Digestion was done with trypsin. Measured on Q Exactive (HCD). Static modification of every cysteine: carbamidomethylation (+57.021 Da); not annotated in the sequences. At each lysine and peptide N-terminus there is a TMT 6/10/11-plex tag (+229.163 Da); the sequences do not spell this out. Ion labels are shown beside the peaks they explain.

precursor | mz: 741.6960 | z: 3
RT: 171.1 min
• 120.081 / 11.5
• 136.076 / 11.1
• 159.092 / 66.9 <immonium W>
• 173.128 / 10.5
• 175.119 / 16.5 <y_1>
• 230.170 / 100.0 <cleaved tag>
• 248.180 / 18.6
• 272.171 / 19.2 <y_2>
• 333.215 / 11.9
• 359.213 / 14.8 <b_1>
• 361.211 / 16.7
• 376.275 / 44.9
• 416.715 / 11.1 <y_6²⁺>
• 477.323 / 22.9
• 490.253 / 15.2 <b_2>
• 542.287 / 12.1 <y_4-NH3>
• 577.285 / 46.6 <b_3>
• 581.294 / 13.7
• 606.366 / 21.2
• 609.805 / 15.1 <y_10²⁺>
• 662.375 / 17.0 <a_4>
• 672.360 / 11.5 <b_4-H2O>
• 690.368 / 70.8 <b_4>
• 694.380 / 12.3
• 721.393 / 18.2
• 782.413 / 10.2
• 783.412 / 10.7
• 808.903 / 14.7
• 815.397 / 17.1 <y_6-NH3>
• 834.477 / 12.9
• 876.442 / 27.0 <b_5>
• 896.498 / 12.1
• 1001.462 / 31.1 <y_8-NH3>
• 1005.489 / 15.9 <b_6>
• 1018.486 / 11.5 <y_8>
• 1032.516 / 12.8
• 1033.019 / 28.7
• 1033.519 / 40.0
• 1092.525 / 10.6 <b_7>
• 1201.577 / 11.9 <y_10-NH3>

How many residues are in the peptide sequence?
A total of 16 residues.

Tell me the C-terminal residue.
R (arginine).

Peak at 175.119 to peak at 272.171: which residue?
The spacing of 97.052 matches proline (P), whose residue mass is 97.053.

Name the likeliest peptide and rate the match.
{"EMSLWESLGESWMRPR": "90%"}

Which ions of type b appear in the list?
b1, b2, b3, b4, b5, b6 and b7.

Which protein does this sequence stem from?
Epidermal growth factor receptor kinase substrate 8-like protein 2 (EPS8L2, Q9H6S3), residues 388 to 403.